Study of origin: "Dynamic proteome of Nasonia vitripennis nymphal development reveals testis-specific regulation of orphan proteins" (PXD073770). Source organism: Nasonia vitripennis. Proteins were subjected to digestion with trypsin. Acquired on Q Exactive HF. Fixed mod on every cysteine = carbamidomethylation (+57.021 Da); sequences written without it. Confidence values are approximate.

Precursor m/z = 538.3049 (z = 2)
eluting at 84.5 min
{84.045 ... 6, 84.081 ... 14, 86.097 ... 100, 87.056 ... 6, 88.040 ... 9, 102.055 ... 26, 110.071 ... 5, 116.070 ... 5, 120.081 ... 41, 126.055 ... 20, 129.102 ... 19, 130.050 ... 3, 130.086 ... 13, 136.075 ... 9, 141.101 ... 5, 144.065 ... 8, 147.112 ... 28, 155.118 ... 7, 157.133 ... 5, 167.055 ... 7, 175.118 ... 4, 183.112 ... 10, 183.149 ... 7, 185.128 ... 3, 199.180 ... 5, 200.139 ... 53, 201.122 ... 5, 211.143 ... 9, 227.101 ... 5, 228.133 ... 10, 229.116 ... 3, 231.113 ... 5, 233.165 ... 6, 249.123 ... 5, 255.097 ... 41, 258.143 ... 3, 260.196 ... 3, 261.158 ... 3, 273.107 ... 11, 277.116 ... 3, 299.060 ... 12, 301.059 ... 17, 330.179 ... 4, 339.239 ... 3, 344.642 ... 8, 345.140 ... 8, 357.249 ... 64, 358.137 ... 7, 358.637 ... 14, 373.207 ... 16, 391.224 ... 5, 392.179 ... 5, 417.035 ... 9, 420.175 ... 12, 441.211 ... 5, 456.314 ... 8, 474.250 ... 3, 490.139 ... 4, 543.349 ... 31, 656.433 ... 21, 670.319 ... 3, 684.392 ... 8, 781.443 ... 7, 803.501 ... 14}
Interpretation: [+42.0106]-TEFISVPLK
Match confidence: 99%
Formula: C51H82N10O15; Calculated monoisotopic mass: 1074.5961 Da; Mass error: -0.8 ppm; Bond coverage: 8 of 8; Neutral mass: 1074.595 Da; Order taken from the database: none
Ions assigned: 147.112 y1, 260.196 y2, 357.249 y3, 456.314 y4, 543.349 y5, 656.433 y6, 803.501 y7, 144.065 b1, 273.107 b2, 420.175 b3, 129.102 y1-H2O, 130.086 y1-NH3, 339.239 y3-H2O, 255.097 b2-H2O, 116.070 a1, 392.179 a3, 183.112 internal IS-H2O, 183.149 internal PL-CO, 201.122 internal IS, 211.143 internal PL, 233.165 internal FI-CO, 249.123 internal EF-CO, 261.158 internal FI, 277.116 internal EF, 84.045 immonium E-H2O, 84.081 immonium K-NH3, 86.097 immonium L/I, 102.055 immonium E, 120.081 immonium F